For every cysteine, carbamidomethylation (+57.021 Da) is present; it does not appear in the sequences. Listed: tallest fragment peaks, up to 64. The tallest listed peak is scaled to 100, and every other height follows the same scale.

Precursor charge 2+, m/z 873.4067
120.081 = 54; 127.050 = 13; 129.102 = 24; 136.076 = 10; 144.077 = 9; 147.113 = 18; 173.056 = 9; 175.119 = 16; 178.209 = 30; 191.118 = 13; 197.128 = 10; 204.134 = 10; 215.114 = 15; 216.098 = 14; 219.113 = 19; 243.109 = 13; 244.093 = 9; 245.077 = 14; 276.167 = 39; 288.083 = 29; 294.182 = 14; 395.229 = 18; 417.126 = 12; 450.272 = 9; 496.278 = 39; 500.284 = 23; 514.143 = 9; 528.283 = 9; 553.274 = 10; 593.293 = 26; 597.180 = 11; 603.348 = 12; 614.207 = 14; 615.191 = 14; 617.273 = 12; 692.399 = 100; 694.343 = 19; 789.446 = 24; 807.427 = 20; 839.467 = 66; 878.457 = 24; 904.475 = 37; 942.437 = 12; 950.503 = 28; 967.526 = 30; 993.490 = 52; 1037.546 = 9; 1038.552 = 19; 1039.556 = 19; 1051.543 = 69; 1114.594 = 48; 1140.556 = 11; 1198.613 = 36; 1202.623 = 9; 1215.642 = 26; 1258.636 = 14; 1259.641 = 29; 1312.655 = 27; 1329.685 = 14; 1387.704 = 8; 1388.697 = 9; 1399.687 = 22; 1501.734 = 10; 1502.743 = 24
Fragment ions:
ion	m/z
y1+	147.113
y2+	294.182
y3+	395.229
y4+	496.278
y6+	692.399
y7+	839.467
y8+	967.526
y9+	1114.594
y10+	1215.642
y11+	1329.685
b2+	173.056
b3+	288.083
b4+	417.126
y1-H2O+	129.102
y2-H2O+	276.167
y8-NH3+	950.503
y10-NH3+	1198.613
y11-NH3+	1312.655
b5-NH3+	514.143
b6-H2O+	614.207
b6-NH3+	615.191
internal-PV	197.128
internal-NT	216.098
internal-EN	244.093
internal-DE	245.077
immonium F	120.081
Assignment: N(+0.98)GDENTFQFPVTTFK
Est. probability: 99%
Mods: deamidation on N1
Calculated mass: 1744.7944 Da
Matched intensity: 51%
Backbone bonds with an ion: 12 of 14

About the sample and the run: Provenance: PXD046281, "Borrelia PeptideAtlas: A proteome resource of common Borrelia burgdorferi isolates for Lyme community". The specimen is from Borreliella burgdorferi.